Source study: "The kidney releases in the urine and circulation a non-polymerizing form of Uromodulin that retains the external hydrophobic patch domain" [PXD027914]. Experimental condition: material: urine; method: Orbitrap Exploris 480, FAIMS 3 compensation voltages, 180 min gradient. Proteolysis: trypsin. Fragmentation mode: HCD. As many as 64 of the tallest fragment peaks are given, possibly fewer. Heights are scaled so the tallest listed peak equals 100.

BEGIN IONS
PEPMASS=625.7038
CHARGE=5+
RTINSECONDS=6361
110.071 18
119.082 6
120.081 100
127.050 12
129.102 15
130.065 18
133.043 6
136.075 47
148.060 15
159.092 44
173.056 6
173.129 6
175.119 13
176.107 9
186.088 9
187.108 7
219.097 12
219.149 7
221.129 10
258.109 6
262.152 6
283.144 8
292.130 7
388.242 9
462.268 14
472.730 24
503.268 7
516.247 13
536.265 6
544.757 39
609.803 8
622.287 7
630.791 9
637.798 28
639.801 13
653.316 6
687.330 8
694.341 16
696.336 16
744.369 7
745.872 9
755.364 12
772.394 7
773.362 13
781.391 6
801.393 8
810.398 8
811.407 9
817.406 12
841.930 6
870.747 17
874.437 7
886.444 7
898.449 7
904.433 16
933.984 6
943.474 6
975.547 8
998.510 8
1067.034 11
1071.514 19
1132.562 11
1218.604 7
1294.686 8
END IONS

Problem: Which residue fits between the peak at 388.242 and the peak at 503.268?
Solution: A difference of 115.026 is observed; it matches aspartate (D), residue mass 115.027.

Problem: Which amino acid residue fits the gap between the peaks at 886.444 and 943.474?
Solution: Delta = 57.030; match: glycine (G) (residue mass 57.021).

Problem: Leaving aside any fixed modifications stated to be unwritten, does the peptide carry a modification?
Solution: The answer is no.

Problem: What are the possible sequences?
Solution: FSSHVGGTLGQFYQEVLWGSPAASDDGRR (prob. 0.99)

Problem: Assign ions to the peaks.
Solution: 175.119 = y1; 388.242 = y3; 503.268 = y4; 283.144 = y8 3+; 472.730 = y9 2+; 516.247 = y10 2+; 544.757 = y11 2+; 637.798 = y12 2+; 694.341 = y13 2+; 773.362 = b8; 886.444 = b9; 943.474 = b10; 1071.514 = b11; 536.265 = b11 2+; 1218.604 = b12; 609.803 = b12 2+; 755.364 = b14 2+; 687.330 = y6-H2O; 622.287 = precursor-NH3 5+; 173.056 = internal DG; 186.088 = internal GQ; 258.109 = internal QE; 292.130 = internal YQ; 110.071 = immonium H; 120.081 = immonium F; 136.075 = immonium Y; 159.092 = immonium W